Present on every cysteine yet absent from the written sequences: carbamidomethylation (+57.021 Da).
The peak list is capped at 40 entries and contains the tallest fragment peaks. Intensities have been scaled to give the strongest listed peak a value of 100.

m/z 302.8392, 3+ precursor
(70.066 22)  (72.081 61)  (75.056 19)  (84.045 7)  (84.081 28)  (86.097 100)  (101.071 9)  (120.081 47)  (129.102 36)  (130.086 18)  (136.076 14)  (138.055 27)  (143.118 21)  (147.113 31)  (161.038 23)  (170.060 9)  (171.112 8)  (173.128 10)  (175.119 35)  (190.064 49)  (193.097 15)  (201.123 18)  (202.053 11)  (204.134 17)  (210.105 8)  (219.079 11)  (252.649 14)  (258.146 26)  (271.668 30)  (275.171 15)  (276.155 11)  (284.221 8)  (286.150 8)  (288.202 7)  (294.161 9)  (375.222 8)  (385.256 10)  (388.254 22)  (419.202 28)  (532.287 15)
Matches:
- FRDLVEK	0.95
Modified residues: none; Formula: C41H67N11O12; Theoretical neutral mass: 905.4971 Da; Error: -1.4 ppm; Share of listed intensity explained: 49%; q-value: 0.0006; Neutral mass: 905.496 Da; Order not fixed by the main ion series: F1-D3
Labelled peaks: 72.08: immonium V, 84.05: immonium E-H2O, 84.08: immonium K-NH3, 86.10: immonium L/I, 120.08: immonium F, 129.10: y1-H2O, 130.09: y1-NH3, 147.11: y1, 210.11: b3++, 258.15: y2-H2O, 276.16: y2, 375.22: y3, 419.20: b3, 532.29: b4

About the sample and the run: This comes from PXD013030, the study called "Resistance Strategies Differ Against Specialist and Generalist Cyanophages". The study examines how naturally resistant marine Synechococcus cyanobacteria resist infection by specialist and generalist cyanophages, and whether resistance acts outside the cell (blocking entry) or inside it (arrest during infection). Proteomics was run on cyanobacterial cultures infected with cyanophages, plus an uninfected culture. Experimental condition: organism: Synechococcus; treatment: cyanophage infection. Digestion enzyme: trypsin. Note that the data were acquired on Q Exactive with HCD fragmentation.